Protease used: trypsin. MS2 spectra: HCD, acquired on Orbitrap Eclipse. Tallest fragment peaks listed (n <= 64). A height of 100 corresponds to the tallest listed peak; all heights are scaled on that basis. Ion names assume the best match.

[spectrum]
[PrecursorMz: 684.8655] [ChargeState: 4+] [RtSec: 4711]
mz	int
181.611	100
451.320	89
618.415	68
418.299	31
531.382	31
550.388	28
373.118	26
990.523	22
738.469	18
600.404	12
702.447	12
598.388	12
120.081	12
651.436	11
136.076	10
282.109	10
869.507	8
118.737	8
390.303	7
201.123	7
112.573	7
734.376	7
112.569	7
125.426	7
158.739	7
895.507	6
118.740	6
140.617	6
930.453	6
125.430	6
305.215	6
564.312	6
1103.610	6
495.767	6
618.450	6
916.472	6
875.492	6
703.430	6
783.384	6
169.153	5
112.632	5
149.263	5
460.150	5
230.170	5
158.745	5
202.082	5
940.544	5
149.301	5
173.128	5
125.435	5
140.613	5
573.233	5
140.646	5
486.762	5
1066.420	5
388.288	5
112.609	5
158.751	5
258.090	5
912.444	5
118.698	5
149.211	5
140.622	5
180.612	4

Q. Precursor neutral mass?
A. By the relation M = (m/z − 1.00728) × 4, M is 2735.433 Da.

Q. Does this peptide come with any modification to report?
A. Yes. Present: a TMTpro tag on the N-terminus, carbamidomethylation on C5 and a TMTpro tag on K19.

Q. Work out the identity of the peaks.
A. 451.320: y1; 618.415: b3; 418.299: b1; 531.382: b2; 550.388: y2; 373.118: int(PC(+57.02)D); 990.523: b6; 738.469: y4; 600.404: b3-H2O; 651.436: y3; 136.076: Imm-Y; 869.507: y5; 390.303: a1; 201.123: int(LS); 305.215: cleaved tag; 1103.610: b7; 875.492: b5; 460.150: int(SPC(+57.02)D); 202.082: int(SN); 940.544: y6; 173.128: int(LS-CO); 573.233: int(PC(+57.02)DLS); 258.090: int(PC(+57.02))

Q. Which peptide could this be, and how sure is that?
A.
  (+304.21)-ILSPC(+57.02)DLSNYTDLAMSTVK(+304.21), probability 0.99